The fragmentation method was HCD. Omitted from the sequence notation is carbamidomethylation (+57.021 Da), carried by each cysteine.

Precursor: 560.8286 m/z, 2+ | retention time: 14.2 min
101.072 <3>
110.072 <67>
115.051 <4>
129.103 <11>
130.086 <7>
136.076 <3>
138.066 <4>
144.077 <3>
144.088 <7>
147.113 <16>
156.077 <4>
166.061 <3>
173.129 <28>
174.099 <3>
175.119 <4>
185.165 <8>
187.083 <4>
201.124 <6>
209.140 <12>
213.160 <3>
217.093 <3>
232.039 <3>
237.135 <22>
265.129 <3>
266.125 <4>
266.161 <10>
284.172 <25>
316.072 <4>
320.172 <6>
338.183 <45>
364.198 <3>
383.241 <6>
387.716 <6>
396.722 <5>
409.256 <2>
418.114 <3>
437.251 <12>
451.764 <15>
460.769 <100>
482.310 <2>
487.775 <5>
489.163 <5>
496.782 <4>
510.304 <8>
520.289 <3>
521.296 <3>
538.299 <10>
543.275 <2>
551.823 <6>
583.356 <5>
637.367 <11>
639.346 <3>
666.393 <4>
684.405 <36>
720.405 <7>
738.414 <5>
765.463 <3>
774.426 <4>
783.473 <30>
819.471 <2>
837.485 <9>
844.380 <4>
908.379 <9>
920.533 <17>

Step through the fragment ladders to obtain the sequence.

Taking the precursor at m/z 560.8286 with its charge of 2+, we get a neutral mass of 1119.643 Da.

y series, C-terminal end first, starting from the mass of water plus a proton (19.018):
y1 147.113: +128.095 = K
y2 284.172: +137.059 = H
y3 383.241: +99.069 = V
y4 482.310: +99.069 = V
y5 583.356: +101.046 = T
y6 684.405: +101.049 = T
y7 783.473: +99.068 = V
y8 920.533: +137.060 = H
Intact peptide (MH+) less the final y ion: 200.12 = perhaps L/I + S, or T + V (order unknown)

b series, read from the N-terminus, starting from a proton (1.007):
b2 201.124: +200.117 = perhaps L/I + S, or T + V (order unknown)
b3 338.183: +137.059 = H
b4 437.251: +99.068 = V
b5 538.299: +101.048 = T
b6 639.346: +101.047 = T
b7 738.414: +99.068 = V
b8 837.485: +99.071 = V
Step from the last b ion to MH+ less water: 265.15 = perhaps H + K (order unknown)

Combined: (200.117 Da)HVTTVVHK. These steps give only the mass of each gap.

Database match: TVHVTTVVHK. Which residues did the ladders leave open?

Gap 200.117 -> TV (200.116)
Whole peptide: calculated 1119.640 Da, measured 1119.643.

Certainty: 99%
Peaks accounted for: y8^2 at 460.769, immonium H at 110.072, b3 at 338.183, y6 at 684.405, y7 at 783.473, a2 at 173.129, y2 at 284.172, internal VH at 237.135, y8 at 920.533, y1 at 147.113, y8-18^2 at 451.764, b4 at 437.251, internal VH-28 at 209.140, y1-18 at 129.103, y2-18 at 266.161, b5 at 538.299, b8 at 837.485, y9^2 at 510.304, y1-17 at 130.086, b7-18 at 720.405, b2 at 201.124, precursor-18^2 at 551.823, y3 at 383.241, b7 at 738.414, y5 at 583.356, b9^2 at 487.775, y6-18 at 666.393, y7-18 at 765.463, b6 at 639.346, b5-18 at 520.289, a4 at 409.256, b8-18 at 819.471, y4 at 482.310